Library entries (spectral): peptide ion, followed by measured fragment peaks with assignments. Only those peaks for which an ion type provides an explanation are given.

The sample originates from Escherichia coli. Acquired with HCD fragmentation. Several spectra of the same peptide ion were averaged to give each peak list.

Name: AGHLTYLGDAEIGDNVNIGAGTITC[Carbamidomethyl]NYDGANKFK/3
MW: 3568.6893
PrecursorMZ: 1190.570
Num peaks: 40
266.125 100 b_3
294.182 13 y_2
351.215 21 a_4
379.209 43 b_4
462.245 16 b_5-H2O
480.257 37 b_5
625.310 31 b_6-H2O
643.320 38 b_6
664.379 68 y_6
738.389 14 b_7-H2O
756.406 46 b_7
764.360 13 b_15^2
779.401 20 y_7
813.427 15 b_8
813.896 25 b_16^2
858.907 24 y_16^2
927.459 15 b_18^2
928.460 28 b_9
942.466 15 y_8
999.483 25 b_10
1056.508 17 y_9
1128.533 59 b_11
1165.045 14 y_22^2
1184.900 13 p-NH3^3
1199.527 12 y_10-NH3
1216.551 27 y_10
1241.617 42 b_12
1317.595 62 y_11
1413.675 17 b_14
1430.665 25 y_12
1531.727 13 y_13
1588.746 57 y_14
1626.795 17 b_16
1627.773 13 b_16 isotope
1659.779 19 y_15
1699.778 14 y_16-NH3
1716.805 96 y_16
1740.841 15 b_17
1829.907 17 y_17
1943.944 23 y_18
Chance of being right: 0.99

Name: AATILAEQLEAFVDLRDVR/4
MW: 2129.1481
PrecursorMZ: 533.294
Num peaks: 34
155.082 5 AT-H2O internal
157.135 7 LA-CO internal
173.093 5 AT internal
175.120 17 y_1
185.130 9 LA internal
187.145 17 TI-CO internal
197.130 8 TI-H2O internal
215.140 21 TI internal
226.120 13 b_3-H2O
243.135 5 LE internal
244.131 18 b_3
274.189 100 y_2
329.147 4 AEQ internal
329.705 23 y_5^2
339.204 10 b_4-H2O
357.215 6 b_4
387.219 4 y_6^2
436.753 5 y_7^2
452.289 7 b_5-H2O
510.289 11 y_8^2
523.326 7 b_6-H2O
545.807 25 y_9^2
601.322 7 y_10-H2O^2
610.328 32 y_10^2
652.371 5 b_7-H2O
658.401 4 y_5
666.870 18 y_11^2
722.387 6 y_12-NH3^2
730.899 6 y_12^2
756.403 5 y_6-NH3
780.425 6 b_8-H2O
795.421 5 y_13^2
830.939 8 y_14^2
887.481 7 y_15^2
Chance of being right: 0.99

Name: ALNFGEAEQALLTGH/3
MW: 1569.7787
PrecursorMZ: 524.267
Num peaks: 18
110.072 24 H immonium
120.081 100 F immonium
156.077 55 y_1
157.133 43 a_2
185.128 20 b_2
187.071 12 GE internal
195.087 6 y_2-H2O
197.128 14 LT-H2O internal
213.098 39 y_2
215.139 13 LT internal
234.124 16 NF-CO internal
262.118 17 NF internal
299.171 13 b_3
314.146 39 y_3
409.218 7 y_4-H2O
427.229 34 y_4
540.313 19 y_5
611.350 14 y_6
Chance of being right: 0.99